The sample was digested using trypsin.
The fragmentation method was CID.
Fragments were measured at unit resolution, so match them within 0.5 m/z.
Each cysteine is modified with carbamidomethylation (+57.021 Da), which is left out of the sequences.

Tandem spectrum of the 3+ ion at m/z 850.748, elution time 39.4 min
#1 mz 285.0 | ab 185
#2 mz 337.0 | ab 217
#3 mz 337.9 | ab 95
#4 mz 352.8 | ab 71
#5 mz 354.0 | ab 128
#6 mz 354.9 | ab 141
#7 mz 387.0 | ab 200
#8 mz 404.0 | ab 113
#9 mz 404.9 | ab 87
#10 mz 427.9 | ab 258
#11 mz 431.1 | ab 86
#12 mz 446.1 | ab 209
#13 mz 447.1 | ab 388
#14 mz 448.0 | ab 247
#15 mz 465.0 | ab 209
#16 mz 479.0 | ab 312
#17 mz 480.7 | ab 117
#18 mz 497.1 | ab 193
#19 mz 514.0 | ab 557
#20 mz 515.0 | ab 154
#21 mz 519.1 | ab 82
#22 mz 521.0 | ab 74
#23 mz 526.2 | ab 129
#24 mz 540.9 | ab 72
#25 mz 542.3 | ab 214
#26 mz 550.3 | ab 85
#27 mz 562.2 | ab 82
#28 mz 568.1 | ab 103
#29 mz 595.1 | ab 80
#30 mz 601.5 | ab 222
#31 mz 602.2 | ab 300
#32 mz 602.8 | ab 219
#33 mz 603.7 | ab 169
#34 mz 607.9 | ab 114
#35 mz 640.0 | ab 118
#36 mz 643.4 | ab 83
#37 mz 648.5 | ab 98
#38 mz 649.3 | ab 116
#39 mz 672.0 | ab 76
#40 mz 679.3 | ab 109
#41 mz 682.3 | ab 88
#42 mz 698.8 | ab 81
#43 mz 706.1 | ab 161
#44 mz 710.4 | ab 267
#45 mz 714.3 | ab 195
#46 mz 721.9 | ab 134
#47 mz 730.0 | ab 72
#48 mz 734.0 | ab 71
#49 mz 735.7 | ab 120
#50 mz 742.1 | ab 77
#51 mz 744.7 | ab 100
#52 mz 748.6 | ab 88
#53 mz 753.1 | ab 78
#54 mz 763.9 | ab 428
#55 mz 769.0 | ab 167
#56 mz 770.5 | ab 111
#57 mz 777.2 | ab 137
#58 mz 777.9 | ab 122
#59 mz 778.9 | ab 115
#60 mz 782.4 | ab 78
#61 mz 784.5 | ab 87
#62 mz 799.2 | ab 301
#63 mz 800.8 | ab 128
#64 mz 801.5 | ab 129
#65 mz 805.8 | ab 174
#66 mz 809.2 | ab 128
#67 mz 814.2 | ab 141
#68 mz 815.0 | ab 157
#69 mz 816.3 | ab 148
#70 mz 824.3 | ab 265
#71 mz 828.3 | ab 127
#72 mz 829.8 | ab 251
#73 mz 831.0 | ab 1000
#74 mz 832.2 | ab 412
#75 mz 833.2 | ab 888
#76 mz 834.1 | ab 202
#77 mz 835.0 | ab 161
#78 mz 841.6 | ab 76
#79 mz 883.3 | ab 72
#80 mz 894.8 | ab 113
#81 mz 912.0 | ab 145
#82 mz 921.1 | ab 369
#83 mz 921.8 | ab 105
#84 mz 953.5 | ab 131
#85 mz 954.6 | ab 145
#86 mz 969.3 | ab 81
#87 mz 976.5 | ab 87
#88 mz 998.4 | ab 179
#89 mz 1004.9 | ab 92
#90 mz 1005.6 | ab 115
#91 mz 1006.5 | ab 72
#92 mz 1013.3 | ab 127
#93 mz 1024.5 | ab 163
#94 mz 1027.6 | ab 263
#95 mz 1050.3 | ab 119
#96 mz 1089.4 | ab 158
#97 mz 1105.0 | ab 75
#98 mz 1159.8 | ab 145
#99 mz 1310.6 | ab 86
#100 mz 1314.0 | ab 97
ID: AAADHPSPSPDAPAAAVAENPAPAAAGR, 99%
PTMs: none; Elemental formula: C108H168N34O38; Calculated mass: 2549.2259 Da; Intensity explained: 16%; Backbone bonds with an ion: 10 of 27; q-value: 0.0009; Order not fixed by the main ion series: A1-D11, A12-P13, P23-R28
Interpreted peaks: 542.3 y(6); 710.4 y(8); 824.3 y(9); 953.5 y(10); 1024.5 y(11); 753.1 y(17)++; 607.9 b(13)++; 643.4 b(14)++; 714.3 b(16)++; 763.9 b(17)++; 799.2 b(18)++; 921.1 b(20)++; 969.3 b(21)++; 1004.9 b(22)++